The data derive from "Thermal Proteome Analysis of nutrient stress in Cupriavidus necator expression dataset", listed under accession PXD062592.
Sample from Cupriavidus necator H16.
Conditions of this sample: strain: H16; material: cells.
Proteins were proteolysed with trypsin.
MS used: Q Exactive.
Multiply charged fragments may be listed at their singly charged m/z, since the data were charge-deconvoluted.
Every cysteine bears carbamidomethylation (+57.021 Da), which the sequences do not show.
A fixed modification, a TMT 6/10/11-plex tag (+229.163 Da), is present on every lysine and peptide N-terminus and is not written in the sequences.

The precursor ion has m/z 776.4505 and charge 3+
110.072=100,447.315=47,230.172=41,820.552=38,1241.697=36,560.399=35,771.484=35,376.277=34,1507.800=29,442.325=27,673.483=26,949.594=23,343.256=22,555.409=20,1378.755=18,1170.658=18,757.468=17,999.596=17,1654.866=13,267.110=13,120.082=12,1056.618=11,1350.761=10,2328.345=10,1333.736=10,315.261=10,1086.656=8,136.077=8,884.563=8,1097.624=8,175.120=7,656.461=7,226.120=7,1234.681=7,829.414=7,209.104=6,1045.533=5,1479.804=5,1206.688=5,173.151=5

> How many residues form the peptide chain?
Residues: 17.

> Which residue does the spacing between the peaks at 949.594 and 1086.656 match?
With a residue mass of 137.059, histidine (H) matches the gap of 137.062.

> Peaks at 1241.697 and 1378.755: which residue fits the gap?
Gap 137.058: histidine (H), residue mass 137.059.

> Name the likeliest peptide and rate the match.
LVITDLDGNAHEFLIAK
Assignment confidence: 0.99
Other candidates: -

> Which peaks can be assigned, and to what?
Imm-H 110.07, Imm-F 120.08, AH internal 209.10, tag ion 230.17, HE internal 267.11, a1 315.26, b1 343.26, y1 376.28, b2 442.33, y2 447.32, b3 555.41, y3 560.40, b4 656.46, y4 673.48, b5 771.48, y5 820.55, b6 884.56, y6 949.59, b7 999.60, b8 1056.62, y7 1086.66, b9 1170.66, b10 1241.70, a11 1350.76, b11 1378.76, a12 1479.80, b12 1507.80, b13 1654.87